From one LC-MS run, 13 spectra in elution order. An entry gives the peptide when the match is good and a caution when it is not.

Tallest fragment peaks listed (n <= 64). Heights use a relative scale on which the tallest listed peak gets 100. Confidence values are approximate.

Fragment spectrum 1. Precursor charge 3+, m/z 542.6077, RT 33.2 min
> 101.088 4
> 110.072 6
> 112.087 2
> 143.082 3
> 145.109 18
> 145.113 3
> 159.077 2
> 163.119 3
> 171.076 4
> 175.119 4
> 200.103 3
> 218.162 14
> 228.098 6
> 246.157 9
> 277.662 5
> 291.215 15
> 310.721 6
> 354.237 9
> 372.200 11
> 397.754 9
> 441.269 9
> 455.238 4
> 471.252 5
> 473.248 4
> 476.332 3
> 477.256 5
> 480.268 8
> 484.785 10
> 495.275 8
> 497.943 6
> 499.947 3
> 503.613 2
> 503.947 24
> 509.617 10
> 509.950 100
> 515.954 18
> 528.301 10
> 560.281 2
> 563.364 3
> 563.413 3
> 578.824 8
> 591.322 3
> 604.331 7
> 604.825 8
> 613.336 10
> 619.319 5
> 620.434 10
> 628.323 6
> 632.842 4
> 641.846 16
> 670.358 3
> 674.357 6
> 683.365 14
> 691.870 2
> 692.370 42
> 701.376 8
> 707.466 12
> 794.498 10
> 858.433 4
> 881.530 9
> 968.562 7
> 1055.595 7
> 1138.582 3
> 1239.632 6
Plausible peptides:
#1 (+144.10)-TGS(+79.97)TSSSSSGK(+144.10)K(+144.10) | almost certain
Error: -1.3 ppm
Backbone bonds with an ion: 10 of 11
Organism: Mus musculus
Measured neutral mass: 1624.801 Da
What each peak is: 291.215 (y1) | 563.413 (y2) | 620.434 (y3) | 310.721 (y3 2+) | 707.466 (y4) | 354.237 (y4 2+) | 794.498 (y5) | 397.754 (y5 2+) | 881.530 (y6) | 441.269 (y6 2+) | 968.562 (y7) | 484.785 (y7 2+) | 1055.595 (y8) | 528.301 (y8 2+) | 578.824 (y9 2+) | 246.157 (b1) | 613.336 (y10-H3PO4 2+) | 641.846 (y11-H3PO4 2+) | 372.200 (b3-H3PO4) | 473.248 (b4-H3PO4) | 560.281 (b5-H3PO4) | 619.319 (b11-H3PO4 2+) | 218.162 (a1) | 509.950 (prec-H3PO4 3+) | 145.109 (cleaved tag)

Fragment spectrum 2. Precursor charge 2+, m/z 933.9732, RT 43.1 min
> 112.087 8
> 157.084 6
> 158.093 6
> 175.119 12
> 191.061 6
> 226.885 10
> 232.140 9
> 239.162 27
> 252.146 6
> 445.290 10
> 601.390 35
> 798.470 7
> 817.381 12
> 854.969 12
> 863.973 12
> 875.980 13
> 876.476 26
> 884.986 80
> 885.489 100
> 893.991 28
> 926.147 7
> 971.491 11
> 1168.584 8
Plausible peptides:
#1 (+144.10)-SSPGNLRDQS(+79.97)PK(+144.10)GR | highly likely
Error: -1.8 ppm
Backbone bonds with an ion: 4 of 13
Organism: Mus musculus
Measured neutral mass: 1865.932 Da
What each peak is: 175.119 (y1) | 601.390 (y4) | 232.140 (b1) | 971.491 (b8) | 158.093 (y1-NH3) | 798.470 (y6-H3PO4) | 1168.584 (b10-H3PO4) | 884.986 (prec-H3PO4 2+) | 112.087 (imm(R-NH3)) | 885.489 (prec-H3PO4 2+ isotope)

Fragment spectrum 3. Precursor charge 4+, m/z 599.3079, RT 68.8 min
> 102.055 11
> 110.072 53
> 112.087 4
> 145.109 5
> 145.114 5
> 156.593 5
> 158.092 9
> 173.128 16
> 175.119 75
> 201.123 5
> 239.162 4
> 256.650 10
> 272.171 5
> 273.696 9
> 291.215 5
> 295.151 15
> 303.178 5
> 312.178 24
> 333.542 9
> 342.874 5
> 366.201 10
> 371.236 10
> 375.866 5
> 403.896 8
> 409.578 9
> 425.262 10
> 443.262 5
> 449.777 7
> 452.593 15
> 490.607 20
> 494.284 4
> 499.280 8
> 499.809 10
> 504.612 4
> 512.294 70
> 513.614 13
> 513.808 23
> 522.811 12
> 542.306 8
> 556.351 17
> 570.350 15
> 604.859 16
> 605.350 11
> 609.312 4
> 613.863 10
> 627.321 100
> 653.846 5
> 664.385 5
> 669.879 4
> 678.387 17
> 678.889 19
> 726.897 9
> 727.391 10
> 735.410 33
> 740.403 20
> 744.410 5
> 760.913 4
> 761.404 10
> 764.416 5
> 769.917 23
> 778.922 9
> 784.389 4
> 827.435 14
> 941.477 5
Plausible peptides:
#1 (+144.10)-AGRK(+144.10)S(+79.97)QQLSENSLDSLHR | highly likely
#2 (+144.10)-AGRK(+144.10)SQQLS(+79.97)ENSLDSLHR | less likely
Same sequence; the site is what is uncertain.
Error: -1.3 ppm
Backbone bonds with an ion: 8 of 17
Organism: Mus musculus
Measured neutral mass: 2393.202 Da
What each peak is for the first candidate: 175.119 (y1) | 312.178 (y2) | 156.593 (y2 2+) | 425.262 (y3) | 512.294 (y4) | 256.650 (y4 2+) | 627.321 (y5) | 740.403 (y6) | 827.435 (y7) | 941.477 (y8) | 784.389 (b11 2+) | 158.092 (y1-NH3) | 295.151 (y2-NH3) | 494.284 (y4-H2O) | 609.312 (y5-H2O) | 449.777 (b6-H3PO4 2+) | 513.808 (b7-H3PO4 2+) | 570.350 (b8-H3PO4 2+) | 613.863 (b9-H3PO4 2+) | 653.846 (b9-H2O 2+) | 678.387 (b10-H3PO4 2+) | 735.410 (b11-H3PO4 2+) | 778.922 (b12-H3PO4 2+) | 173.128 (int(LS-CO)) | 201.123 (int(LS)) | 102.055 (imm(E)) | 110.072 (imm(H)) | 112.087 (imm(R-NH3)) | 145.109 (cleaved tag) | 678.889 (b10-H3PO4 2+ isotope)

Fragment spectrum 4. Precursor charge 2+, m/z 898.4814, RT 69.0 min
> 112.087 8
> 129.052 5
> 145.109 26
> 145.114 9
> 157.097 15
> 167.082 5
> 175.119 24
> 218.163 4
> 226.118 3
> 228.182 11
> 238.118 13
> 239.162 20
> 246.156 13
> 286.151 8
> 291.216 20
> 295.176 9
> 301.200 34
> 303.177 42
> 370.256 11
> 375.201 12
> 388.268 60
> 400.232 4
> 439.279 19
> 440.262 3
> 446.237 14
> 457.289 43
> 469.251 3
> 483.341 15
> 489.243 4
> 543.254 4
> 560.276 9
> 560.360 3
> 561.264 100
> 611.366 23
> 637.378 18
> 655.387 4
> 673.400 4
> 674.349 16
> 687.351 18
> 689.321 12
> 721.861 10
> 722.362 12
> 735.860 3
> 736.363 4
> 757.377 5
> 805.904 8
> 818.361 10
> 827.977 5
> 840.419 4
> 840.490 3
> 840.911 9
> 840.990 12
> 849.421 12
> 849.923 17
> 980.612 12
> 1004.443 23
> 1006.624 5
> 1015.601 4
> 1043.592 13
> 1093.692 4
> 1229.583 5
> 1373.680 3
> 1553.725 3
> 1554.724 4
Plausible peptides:
#1 (+144.10)-TEADLPK(+144.10)PTS(+79.97)PK(+144.10) | almost certain
Error: -0.6 ppm
Backbone bonds with an ion: 8 of 11
Measured neutral mass: 1794.948 Da
What each peak is: 291.216 (y1) | 388.268 (y2) | 246.156 (b1) | 375.201 (b2) | 446.237 (b3) | 561.264 (b4) | 674.349 (b5) | 1043.592 (b7) | 370.256 (y2-H2O) | 457.289 (y3-H3PO4) | 655.387 (y5-H3PO4) | 543.254 (b4-H2O) | 218.163 (a1) | 1015.601 (a7) | 483.341 (int(LPK(+144.10))) | 145.109 (cleaved tag)

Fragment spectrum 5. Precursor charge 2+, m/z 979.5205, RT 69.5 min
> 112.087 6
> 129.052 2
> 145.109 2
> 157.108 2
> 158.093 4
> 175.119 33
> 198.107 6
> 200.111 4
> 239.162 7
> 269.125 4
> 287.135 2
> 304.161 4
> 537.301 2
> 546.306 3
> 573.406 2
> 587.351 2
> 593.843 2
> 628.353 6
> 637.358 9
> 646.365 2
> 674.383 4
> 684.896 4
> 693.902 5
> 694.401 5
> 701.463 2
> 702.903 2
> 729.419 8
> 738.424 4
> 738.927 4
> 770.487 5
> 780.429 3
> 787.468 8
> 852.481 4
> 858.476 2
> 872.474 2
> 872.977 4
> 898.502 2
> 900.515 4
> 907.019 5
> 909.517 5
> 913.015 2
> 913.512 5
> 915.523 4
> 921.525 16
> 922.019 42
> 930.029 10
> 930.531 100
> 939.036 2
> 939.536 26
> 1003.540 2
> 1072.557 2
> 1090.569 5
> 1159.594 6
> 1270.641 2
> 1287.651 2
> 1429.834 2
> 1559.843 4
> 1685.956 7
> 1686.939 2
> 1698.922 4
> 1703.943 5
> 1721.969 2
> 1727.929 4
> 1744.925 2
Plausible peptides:
#1 (+144.10)-RK(+144.10)QS(+79.97)SSEISLAVER | highly likely
Error: +1.4 ppm
Backbone bonds with an ion: 9 of 13
Organism: Mus musculus
Measured neutral mass: 1957.026 Da
What each peak is: 175.119 (y1) | 304.161 (y2) | 587.351 (y5) | 674.383 (y6) | 787.468 (y7) | 1003.540 (y9) | 1090.569 (y10) | 573.406 (b2) | 701.463 (b3) | 157.108 (y1-H2O) | 158.093 (y1-NH3) | 287.135 (y2-NH3) | 898.502 (y8-H2O) | 1072.557 (y10-H2O) | 1159.594 (y11-H3PO4) | 1287.651 (y12-H3PO4) | 1559.843 (y13-H3PO4) | 780.429 (y13-H3PO4 2+) | 770.487 (b4-H3PO4) | 537.301 (b7-H3PO4 2+) | 593.843 (b8-H3PO4 2+) | 637.358 (b9-H3PO4 2+) | 693.902 (b10-H3PO4 2+) | 729.419 (b11-H3PO4 2+) | 930.531 (prec-H3PO4 2+) | 112.087 (imm(R-NH3)) | 145.109 (cleaved tag) | 694.401 (b10-H3PO4 2+ isotope)

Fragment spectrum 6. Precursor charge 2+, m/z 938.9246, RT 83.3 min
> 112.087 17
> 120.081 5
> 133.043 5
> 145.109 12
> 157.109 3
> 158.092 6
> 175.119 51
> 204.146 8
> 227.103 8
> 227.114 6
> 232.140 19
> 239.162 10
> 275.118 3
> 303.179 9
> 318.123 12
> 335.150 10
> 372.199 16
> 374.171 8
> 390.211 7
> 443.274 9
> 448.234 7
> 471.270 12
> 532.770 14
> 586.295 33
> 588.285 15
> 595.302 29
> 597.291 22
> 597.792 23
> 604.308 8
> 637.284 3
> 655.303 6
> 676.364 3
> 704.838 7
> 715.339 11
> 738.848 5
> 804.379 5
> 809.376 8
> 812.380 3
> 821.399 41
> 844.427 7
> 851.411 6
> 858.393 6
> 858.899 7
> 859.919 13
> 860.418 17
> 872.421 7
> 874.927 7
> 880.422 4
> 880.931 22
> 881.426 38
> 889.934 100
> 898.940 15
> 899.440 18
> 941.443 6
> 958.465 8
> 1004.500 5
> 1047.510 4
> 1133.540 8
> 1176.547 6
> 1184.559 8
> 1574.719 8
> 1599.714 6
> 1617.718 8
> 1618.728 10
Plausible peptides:
#1 (+144.10)-SAS(+79.97)VDESRPEFIC(+57.02)R | almost certain
Error: +2.0 ppm
Backbone bonds with an ion: 9 of 13
Organism: Mus musculus
Measured neutral mass: 1875.835 Da
What each peak is: 175.119 (y1) | 335.150 (y2) | 448.234 (y3) | 595.302 (y4) | 821.399 (y6) | 532.770 (y8 2+) | 597.291 (y9 2+) | 232.140 (b1) | 303.179 (b2) | 157.109 (y1-H2O) | 158.092 (y1-NH3) | 318.123 (y2-NH3) | 804.379 (y6-NH3) | 1047.510 (y8-NH3) | 1176.547 (y9-NH3) | 588.285 (y9-H2O 2+) | 738.848 (y12-H3PO4 2+) | 372.199 (b3-H3PO4) | 471.270 (b4-H3PO4) | 586.295 (b5-H3PO4) | 715.339 (b6-H3PO4) | 958.465 (b8-H3PO4) | 1184.559 (b10-H3PO4) | 204.146 (a1) | 889.934 (prec-H3PO4 2+) | 227.103 (int(PE)) | 374.171 (int(PEF)) | 112.087 (imm(R-NH3)) | 120.081 (imm(F)) | 133.043 (imm(C(cam))) | 145.109 (cleaved tag) | 597.792 (y9 2+ isotope)

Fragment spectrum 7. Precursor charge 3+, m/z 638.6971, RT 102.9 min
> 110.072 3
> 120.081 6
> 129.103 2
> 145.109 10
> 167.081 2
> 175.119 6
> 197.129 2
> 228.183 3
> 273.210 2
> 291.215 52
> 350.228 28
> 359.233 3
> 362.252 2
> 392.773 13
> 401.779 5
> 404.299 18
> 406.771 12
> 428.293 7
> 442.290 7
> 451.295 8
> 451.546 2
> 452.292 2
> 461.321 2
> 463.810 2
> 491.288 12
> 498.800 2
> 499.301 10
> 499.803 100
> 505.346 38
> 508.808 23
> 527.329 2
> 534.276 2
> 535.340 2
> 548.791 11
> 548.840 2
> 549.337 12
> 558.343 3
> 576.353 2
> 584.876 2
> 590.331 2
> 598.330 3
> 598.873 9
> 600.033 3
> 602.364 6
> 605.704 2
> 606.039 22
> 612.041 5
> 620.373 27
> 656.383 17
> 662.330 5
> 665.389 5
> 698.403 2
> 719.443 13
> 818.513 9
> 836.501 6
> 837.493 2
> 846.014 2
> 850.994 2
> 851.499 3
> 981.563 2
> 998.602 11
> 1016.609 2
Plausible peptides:
#1 (+144.10)-RK(+144.10)GS(+79.97)LADVVDTLK(+144.10) | almost certain
Error: -0.9 ppm
Backbone bonds with an ion: 6 of 12
Measured neutral mass: 1913.069 Da
What each peak is: 291.215 (y1) | 404.299 (y2) | 505.346 (y3) | 620.373 (y4) | 719.443 (y5) | 818.513 (y6) | 548.791 (b7 2+) | 598.330 (b8 2+) | 602.364 (y4-H2O) | 350.228 (b4-H3PO4 2+) | 406.771 (b5-H3PO4 2+) | 442.290 (b6-H3PO4 2+) | 998.602 (b7-H3PO4) | 499.803 (b7-H3PO4 2+) | 549.337 (b8-H3PO4 2+) | 598.873 (b9-H3PO4 2+) | 656.383 (b10-H3PO4 2+) | 606.039 (prec-H3PO4 3+) | 145.109 (cleaved tag)

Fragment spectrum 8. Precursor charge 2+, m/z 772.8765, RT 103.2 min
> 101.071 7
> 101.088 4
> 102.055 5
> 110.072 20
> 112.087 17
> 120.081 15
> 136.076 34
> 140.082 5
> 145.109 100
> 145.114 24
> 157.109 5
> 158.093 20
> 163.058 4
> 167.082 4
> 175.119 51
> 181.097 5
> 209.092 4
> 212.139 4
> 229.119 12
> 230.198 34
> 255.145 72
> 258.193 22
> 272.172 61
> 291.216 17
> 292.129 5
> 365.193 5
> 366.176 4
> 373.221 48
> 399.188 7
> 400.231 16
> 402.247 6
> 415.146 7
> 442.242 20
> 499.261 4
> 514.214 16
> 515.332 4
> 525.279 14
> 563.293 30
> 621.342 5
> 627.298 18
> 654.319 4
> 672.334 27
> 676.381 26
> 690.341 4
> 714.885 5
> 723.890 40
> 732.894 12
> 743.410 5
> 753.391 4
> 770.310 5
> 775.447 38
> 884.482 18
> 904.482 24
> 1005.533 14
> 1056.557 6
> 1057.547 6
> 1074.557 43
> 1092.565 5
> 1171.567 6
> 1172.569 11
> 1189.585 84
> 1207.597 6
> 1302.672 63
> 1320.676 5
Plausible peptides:
#1 (+144.10)-IDS(+79.97)TEVIYQPR | almost certain
Error: -1.3 ppm
Backbone bonds with an ion: 10 of 10
Organism: Mus musculus
Measured neutral mass: 1543.738 Da
What each peak is: 175.119 (y1) | 272.172 (y2) | 400.231 (y3) | 563.293 (y4) | 676.381 (y5) | 775.447 (y6) | 904.482 (y7) | 1005.533 (y8) | 258.193 (b1) | 373.221 (b2) | 770.310 (b5) | 157.109 (y1-H2O) | 158.093 (y1-NH3) | 255.145 (y2-NH3) | 1074.557 (y9-H3PO4) | 1189.585 (y10-H3PO4) | 442.242 (b3-H3PO4) | 672.334 (b5-H3PO4) | 884.482 (b7-H3PO4) | 230.198 (a1) | 723.890 (prec-H3PO4 2+) | 229.119 (int(EV)) | 292.129 (int(YQ)) | 101.071 (imm(Q)) | 102.055 (imm(E)) | 112.087 (imm(R-NH3)) | 136.076 (imm(Y)) | 145.109 (cleaved tag)

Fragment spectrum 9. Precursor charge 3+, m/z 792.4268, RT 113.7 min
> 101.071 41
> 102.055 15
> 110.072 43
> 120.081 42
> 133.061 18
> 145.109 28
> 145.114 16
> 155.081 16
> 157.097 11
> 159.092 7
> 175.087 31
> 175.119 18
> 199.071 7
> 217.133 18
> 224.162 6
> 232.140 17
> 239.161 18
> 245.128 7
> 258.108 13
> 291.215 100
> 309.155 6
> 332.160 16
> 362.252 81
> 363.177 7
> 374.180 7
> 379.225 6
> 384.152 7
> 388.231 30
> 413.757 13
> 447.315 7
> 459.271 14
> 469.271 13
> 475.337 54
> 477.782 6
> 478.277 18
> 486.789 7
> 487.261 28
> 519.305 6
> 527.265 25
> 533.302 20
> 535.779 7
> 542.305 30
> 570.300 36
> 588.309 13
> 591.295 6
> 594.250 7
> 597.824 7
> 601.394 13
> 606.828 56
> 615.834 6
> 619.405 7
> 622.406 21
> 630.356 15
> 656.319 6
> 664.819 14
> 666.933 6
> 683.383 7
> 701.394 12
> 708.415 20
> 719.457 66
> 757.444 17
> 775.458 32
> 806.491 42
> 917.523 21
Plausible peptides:
#1 (+144.10)-K(+144.10)TTSS(+79.97)PTQELQSPFLAK(+144.10) | highly likely
#2 (+144.10)-K(+144.10)TTS(+79.97)SPTQELQSPFLAK(+144.10) | less likely
Same sequence; the site is what is uncertain.
Error: +3.2 ppm
Backbone bonds with an ion: 8 of 16
Measured neutral mass: 2374.259 Da
What each peak is for the first candidate: 291.215 (y1) | 362.252 (y2) | 475.337 (y3) | 622.406 (y4) | 719.457 (y5) | 806.491 (y6) | 619.405 (b3) | 664.819 (b9 2+) | 917.523 (y7-NH3) | 601.394 (b3-H2O) | 775.458 (b5-H3PO4) | 388.231 (b5-H3PO4 2+) | 527.265 (b7-H2O 2+) | 591.295 (b8-H2O 2+) | 615.834 (b9-H3PO4 2+) | 217.133 (int(PF-CO)) | 245.128 (int(PF)) | 258.108 (int(QE)) | 332.160 (int(SPF)) | 101.071 (imm(Q)) | 102.055 (imm(E)) | 120.081 (imm(F)) | 145.109 (cleaved tag)

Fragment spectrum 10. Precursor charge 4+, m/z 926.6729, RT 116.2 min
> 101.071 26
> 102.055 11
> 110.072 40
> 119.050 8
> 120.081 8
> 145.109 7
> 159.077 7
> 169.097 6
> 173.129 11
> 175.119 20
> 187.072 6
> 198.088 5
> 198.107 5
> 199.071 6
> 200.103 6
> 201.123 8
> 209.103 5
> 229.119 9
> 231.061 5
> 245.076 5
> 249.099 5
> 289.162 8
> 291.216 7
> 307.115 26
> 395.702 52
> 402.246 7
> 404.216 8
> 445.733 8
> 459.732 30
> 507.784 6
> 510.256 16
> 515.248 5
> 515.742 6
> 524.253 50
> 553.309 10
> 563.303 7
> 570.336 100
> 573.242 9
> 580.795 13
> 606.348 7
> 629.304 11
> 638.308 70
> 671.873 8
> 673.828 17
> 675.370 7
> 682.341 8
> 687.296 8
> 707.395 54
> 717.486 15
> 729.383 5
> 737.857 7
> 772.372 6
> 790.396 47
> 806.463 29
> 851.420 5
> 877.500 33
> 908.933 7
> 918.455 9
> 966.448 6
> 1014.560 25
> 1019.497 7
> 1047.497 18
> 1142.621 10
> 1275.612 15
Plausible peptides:
#1 (+144.10)-RGTFS(+79.97)DQELDAQSLDDEDDSLQHAVHPALNR | highly likely
Error: -1.2 ppm
Backbone bonds with an ion: 17 of 30
Organism: Mus musculus
Measured neutral mass: 3702.662 Da
What each peak is: 175.119 (y1) | 289.162 (y2) | 402.246 (y3) | 570.336 (y5) | 707.395 (y6) | 806.463 (y7) | 877.500 (y8) | 1014.560 (y9) | 507.784 (y9 2+) | 1142.621 (y10) | 671.873 (y12 2+) | 729.383 (y13 2+) | 851.420 (y15 2+) | 908.933 (y16 2+) | 966.448 (y17 2+) | 606.348 (b4) | 573.242 (b8 2+) | 687.296 (b10 2+) | 553.309 (y5-NH3) | 563.303 (y10-NH3 2+) | 675.370 (b5-H3PO4) | 790.396 (b6-H3PO4) | 395.702 (b6-H3PO4 2+) | 918.455 (b7-H3PO4) | 459.732 (b7-H3PO4 2+) | 1047.497 (b8-H3PO4) | 524.253 (b8-H3PO4 2+) | 580.795 (b9-H3PO4 2+) | 1275.612 (b10-H3PO4) | 638.308 (b10-H3PO4 2+) | 673.828 (b11-H3PO4 2+) | 737.857 (b12-H3PO4 2+) | 159.077 (int(GT)) | 169.097 (int(PA)) | 173.129 (int(SL-CO)) | 187.072 (int(DA)) | 200.103 (int(AQ)) | 201.123 (int(SL)) | 209.103 (int(HA)) | 229.119 (int(LD)) | 231.061 (int(DD)) | 245.076 (int(DE)) | 101.071 (imm(Q)) | 102.055 (imm(E)) | 110.072 (imm(H)) | 120.081 (imm(F)) | 145.109 (cleaved tag)

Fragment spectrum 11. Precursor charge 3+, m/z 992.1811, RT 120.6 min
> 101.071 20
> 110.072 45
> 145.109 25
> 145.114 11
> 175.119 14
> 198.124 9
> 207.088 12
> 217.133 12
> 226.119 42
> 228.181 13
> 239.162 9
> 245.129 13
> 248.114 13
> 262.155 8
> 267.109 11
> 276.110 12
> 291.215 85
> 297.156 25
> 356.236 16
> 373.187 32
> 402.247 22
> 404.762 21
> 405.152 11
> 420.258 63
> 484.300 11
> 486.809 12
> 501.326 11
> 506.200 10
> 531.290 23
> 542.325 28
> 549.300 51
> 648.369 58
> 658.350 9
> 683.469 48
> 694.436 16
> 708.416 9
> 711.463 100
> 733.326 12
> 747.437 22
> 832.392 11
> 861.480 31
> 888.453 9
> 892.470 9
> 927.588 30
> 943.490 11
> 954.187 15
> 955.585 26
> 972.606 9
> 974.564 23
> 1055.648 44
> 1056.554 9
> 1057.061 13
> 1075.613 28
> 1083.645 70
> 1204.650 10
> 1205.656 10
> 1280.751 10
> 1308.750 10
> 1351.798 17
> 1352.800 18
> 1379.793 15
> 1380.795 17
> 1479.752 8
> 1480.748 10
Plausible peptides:
#1 (+144.10)-RVTPLPFQPQASS(+79.97)HETLNVVEEK(+144.10) | about even
#2 (+144.10)-RVTPLPFQPQAS(+79.97)SHETLNVVEEK(+144.10) | about even
Same sequence; the site is what is uncertain.
Organism: Mus musculus
Measured neutral mass: 2973.521 Da
What each peak is for the first candidate: 291.215 (y1) | 420.258 (y2) | 549.300 (y3) | 648.369 (y4) | 747.437 (y5) | 861.480 (y6) | 974.564 (y7) | 1075.613 (y8) | 1204.650 (y9) | 501.326 (b3) | 711.463 (b5) | 356.236 (b5 2+) | 404.762 (b6 2+) | 955.585 (b7) | 1083.645 (b8) | 542.325 (b8 2+) | 1308.750 (b10) | 1379.793 (b11) | 402.247 (y2-H2O) | 531.290 (y3-H2O) | 484.300 (b3-NH3) | 694.436 (b5-NH3) | 683.469 (a5) | 927.588 (a7) | 1055.648 (a8) | 1351.798 (a11) | 198.124 (int(QP-CO)) | 217.133 (int(PF-CO)) | 226.119 (int(QP)) | 245.129 (int(PF)) | 267.109 (int(HE)) | 297.156 (int(PQA)) | 373.187 (int(PFQ)) | 101.071 (imm(Q)) | 110.072 (imm(H)) | 145.109 (cleaved tag) | 1205.656 (y9 isotope) | 1352.800 (a11 isotope) | 1380.795 (b11 isotope)

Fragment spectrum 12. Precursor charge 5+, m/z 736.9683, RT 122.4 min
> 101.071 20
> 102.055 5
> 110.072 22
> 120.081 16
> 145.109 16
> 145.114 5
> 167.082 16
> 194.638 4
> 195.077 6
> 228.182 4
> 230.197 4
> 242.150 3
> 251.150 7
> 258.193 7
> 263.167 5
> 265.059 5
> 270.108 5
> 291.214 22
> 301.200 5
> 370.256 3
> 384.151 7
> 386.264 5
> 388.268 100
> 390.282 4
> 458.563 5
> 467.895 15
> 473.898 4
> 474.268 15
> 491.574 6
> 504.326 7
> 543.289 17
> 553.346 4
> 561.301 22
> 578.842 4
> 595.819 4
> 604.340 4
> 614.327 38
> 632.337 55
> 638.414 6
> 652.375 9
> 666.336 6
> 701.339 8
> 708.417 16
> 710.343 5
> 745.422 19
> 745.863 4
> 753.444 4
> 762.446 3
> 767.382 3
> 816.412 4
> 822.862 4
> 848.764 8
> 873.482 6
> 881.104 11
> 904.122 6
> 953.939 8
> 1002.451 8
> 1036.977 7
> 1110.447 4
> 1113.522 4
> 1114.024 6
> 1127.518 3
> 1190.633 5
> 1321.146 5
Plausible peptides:
#1 (+144.10)-ISESALQPS(+79.97)PPPRGDYDDEVFMK(+144.10)DLHPK(+144.10) | highly likely
#2 (+144.10)-ISESALQPSPPPRGDY(+79.97)DDEVFMK(+144.10)DLHPK(+144.10) | less likely
Same sequence; the site is what is uncertain.
Error: +2.5 ppm
Backbone bonds with an ion: 15 of 27
Organism: Mus musculus
Measured neutral mass: 3679.805 Da
What each peak is for the first candidate: 291.214 (y1) | 388.268 (y2) | 194.638 (y2 2+) | 263.167 (y3 2+) | 638.414 (y4) | 753.444 (y5) | 578.842 (y7 2+) | 652.375 (y8 2+) | 816.412 (y18 3+) | 848.764 (y19 3+) | 258.193 (b1) | 474.268 (b3) | 561.301 (b4) | 632.337 (b5) | 745.422 (b6) | 873.482 (b7) | 370.256 (y2-H2O) | 543.289 (b4-H2O) | 614.327 (b5-H2O) | 230.197 (a1) | 604.340 (a5) | 242.150 (int(LQ)) | 251.150 (int(LH)) | 265.059 (int(PS(+79.97))) | 666.336 (int(FMK(+144.10)D)) | 101.071 (imm(Q)) | 102.055 (imm(E)) | 110.072 (imm(H)) | 120.081 (imm(F)) | 145.109 (cleaved tag)

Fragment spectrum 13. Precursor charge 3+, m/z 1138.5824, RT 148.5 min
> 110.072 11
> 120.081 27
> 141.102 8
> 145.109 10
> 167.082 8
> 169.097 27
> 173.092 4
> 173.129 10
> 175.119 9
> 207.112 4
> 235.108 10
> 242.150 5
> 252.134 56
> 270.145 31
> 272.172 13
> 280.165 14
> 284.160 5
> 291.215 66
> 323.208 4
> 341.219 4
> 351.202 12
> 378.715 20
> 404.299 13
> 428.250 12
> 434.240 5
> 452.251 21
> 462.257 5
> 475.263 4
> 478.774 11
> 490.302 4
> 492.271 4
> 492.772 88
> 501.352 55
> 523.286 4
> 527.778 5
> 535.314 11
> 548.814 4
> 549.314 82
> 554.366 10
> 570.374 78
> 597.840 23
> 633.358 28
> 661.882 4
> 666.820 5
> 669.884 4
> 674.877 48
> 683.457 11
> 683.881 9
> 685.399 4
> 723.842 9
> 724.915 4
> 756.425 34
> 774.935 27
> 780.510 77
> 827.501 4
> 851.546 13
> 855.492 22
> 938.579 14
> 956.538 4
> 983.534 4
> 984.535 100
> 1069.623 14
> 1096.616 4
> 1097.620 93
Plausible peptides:
#1 (+144.10)-HK(+144.10)SDVEIPATVTAFSFEDDSAPLS(+79.97)PLK(+144.10) | almost certain
Error: +2.5 ppm
Backbone bonds with an ion: 12 of 26
Organism: Mus musculus
Measured neutral mass: 3412.725 Da
What each peak is: 291.215 (y1) | 404.299 (y2) | 501.352 (y3) | 475.263 (y7 2+) | 554.366 (b2) | 756.425 (b4) | 378.715 (b4 2+) | 855.492 (b5) | 428.250 (b5 2+) | 984.535 (b6) | 492.772 (b6 2+) | 1097.620 (b7) | 549.314 (b7 2+) | 597.840 (b8 2+) | 633.358 (b9 2+) | 683.881 (b10 2+) | 570.374 (y4-H3PO4) | 683.457 (y5-H3PO4) | 780.510 (y6-H3PO4) | 851.546 (y7-H3PO4) | 938.579 (y8-H3PO4) | 674.877 (b10-H2O 2+) | 774.935 (b12-H2O 2+) | 827.501 (a5) | 956.538 (a6) | 1069.623 (a7) | 141.102 (int(PA-CO)) | 169.097 (int(PA)) | 173.092 (int(AT)) | 207.112 (int(FS-CO)) | 235.108 (int(FS)) | 252.134 (int(PAT-H2O)) | 270.145 (int(PAT)) | 110.072 (imm(H)) | 120.081 (imm(F)) | 145.109 (cleaved tag)

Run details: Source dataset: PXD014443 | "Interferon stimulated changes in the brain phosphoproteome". The origin of the sample is Mus musculus. The study asks how type I interferon (IFN-α) changes protein phosphorylation in the brain. Primary mouse microglia and astrocytes were treated with IFN-α for 0, 5, 15 and 30 min, and cerebella of transgenic GIFN39 mice with brain-targeted IFN-α production were compared with wild-type mice. Conditions were multiplexed with isobaric labels, and peptides were split into phospho-enriched and non-phosphorylated populations with HILIC fractionation. Sample conditions: material: primary astrocytes; extract: singly phosphorylated peptides; fraction: 2. Cleavage enzyme: trypsin. Measured on Q Exactive.